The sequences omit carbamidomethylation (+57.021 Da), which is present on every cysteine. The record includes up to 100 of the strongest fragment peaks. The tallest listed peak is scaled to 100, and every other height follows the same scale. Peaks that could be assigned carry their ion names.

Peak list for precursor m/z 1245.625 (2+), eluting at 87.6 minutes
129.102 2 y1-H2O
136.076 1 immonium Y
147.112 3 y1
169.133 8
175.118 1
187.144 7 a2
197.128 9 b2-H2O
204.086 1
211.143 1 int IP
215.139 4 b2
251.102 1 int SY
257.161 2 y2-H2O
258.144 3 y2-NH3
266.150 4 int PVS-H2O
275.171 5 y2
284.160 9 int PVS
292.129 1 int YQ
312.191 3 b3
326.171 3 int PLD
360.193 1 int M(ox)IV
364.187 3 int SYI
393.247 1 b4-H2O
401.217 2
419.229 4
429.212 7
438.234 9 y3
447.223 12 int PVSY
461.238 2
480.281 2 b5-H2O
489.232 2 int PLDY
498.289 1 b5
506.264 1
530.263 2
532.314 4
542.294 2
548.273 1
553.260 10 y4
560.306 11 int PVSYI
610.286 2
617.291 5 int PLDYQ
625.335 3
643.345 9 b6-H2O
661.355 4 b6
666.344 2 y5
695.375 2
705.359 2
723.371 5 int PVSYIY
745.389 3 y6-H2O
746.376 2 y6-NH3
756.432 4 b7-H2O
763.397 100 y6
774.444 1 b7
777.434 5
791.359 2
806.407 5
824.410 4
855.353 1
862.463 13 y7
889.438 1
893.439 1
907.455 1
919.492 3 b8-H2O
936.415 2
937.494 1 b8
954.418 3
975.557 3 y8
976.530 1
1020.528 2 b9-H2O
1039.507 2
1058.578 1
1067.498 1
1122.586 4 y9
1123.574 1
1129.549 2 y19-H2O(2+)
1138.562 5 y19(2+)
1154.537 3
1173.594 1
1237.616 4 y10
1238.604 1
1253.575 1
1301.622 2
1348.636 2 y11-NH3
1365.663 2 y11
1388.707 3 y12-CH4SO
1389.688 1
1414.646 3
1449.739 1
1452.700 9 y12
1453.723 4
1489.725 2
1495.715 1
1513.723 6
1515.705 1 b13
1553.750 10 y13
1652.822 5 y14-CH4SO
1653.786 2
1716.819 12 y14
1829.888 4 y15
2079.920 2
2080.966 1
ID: TIPVSYIYTSQDM(ox)IVPLDYQK (almost certain, 99%)
Modified residues: oxidation on M13
Chemical formula: C114H176N24O36S
Calculated mass: 2489.2400 Da
Matched intensity: 75%
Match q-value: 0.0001
Source protein: AB hydrolase-1 domain-containing protein (Mp_3g14960, A0AAF6B0X9)
Species: Marchantia polymorpha

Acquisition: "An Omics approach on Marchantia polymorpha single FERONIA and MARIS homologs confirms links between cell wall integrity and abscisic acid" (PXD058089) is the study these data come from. This one is from Marchantia polymorpha. Sample conditions: run type: fraction series; material: thallus with rhizoids; pooled conditions: Tak-1, Tak-2, Mpfer-1, Mpmri-1; extract: strong cation exchange fractionation; fraction: SCX fraction 5. The proteins were cleaved with trypsin. The instrument was Q Exactive Plus, and the fragmentation method was HCD.